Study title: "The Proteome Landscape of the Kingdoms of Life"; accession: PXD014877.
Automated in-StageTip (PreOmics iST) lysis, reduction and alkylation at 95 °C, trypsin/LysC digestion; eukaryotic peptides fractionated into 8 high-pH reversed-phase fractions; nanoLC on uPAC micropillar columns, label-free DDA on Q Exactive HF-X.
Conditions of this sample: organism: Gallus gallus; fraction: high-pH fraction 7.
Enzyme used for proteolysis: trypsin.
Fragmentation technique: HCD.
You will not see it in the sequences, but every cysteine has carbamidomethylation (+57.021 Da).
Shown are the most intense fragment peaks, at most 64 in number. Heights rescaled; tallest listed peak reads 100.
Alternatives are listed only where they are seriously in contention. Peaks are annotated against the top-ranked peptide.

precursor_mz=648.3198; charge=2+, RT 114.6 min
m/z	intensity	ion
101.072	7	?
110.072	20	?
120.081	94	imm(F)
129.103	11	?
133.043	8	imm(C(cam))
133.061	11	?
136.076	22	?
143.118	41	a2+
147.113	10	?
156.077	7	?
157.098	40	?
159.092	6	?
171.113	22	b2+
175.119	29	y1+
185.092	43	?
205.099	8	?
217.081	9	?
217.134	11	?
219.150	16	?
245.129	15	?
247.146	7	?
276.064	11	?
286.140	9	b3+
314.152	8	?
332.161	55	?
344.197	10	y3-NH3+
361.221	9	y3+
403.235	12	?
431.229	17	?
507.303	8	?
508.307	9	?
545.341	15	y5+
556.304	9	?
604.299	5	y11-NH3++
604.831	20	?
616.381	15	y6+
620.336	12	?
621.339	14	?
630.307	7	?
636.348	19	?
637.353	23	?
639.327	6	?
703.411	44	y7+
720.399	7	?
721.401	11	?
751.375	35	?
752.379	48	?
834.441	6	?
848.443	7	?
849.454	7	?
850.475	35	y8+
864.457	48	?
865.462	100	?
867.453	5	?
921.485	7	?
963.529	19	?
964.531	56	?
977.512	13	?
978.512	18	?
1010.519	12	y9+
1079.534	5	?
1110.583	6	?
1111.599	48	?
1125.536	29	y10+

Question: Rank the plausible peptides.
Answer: AVDCFSAALSVR
Match confidence: probable